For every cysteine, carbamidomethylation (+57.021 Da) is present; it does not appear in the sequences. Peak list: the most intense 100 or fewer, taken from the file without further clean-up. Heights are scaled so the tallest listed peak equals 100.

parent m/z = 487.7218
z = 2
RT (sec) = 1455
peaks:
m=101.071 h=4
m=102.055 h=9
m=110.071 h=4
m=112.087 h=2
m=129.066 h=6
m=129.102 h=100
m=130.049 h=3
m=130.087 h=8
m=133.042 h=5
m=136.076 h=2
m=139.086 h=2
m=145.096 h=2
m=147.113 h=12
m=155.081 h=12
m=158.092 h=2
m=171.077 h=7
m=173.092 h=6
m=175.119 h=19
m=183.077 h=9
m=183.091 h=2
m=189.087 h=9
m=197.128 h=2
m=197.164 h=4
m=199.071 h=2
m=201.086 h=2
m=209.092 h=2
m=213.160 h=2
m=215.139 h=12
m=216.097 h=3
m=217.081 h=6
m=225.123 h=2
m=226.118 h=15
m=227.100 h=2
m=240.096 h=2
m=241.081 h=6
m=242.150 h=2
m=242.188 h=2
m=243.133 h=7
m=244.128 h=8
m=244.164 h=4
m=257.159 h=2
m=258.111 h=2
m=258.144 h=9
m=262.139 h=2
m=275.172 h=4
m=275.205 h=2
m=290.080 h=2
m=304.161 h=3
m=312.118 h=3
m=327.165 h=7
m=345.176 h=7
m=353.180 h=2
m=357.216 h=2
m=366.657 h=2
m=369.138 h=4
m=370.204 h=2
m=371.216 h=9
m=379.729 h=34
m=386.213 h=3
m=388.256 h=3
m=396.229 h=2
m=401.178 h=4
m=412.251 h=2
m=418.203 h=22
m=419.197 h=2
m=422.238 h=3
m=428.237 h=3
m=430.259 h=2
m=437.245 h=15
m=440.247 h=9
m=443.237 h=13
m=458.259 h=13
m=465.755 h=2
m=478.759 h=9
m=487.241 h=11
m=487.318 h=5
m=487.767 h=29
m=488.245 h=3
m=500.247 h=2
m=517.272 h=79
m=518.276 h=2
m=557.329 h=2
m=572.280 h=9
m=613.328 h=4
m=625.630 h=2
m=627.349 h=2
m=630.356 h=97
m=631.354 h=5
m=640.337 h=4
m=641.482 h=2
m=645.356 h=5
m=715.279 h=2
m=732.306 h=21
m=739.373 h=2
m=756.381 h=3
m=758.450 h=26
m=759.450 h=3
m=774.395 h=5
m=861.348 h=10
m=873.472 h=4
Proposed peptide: IECEGPNR
Estimated confidence: fairly high, 90%
Monoisotopic mass: 973.4287 Da; Error: +0.3 ppm; Matched intensity: 14%; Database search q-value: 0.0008; Observed mass: 973.429 Da
Fragment matches: 102.06 E immonium, 112.09 R-NH3 immonium, 133.04 C(cam) immonium, 158.09 y1-NH3, 175.12 y1, 215.14 a2, 225.12 b2-H2O, 243.13 b2, 366.66 y6++, 386.21 y3, 443.24 y4, 572.28 y5, 715.28 y6-NH3, 732.31 y6, 861.35 y7

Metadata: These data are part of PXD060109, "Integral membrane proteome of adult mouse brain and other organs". The sample was obtained from Mus musculus. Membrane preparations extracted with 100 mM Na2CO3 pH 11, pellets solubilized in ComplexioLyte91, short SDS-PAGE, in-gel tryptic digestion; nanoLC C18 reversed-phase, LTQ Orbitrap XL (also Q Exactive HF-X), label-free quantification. Conditions of this sample: genotype: wild type; material: forebrain; extract: integral membrane fraction (carbonate-extracted); time: adult. Proteolysis: trypsin.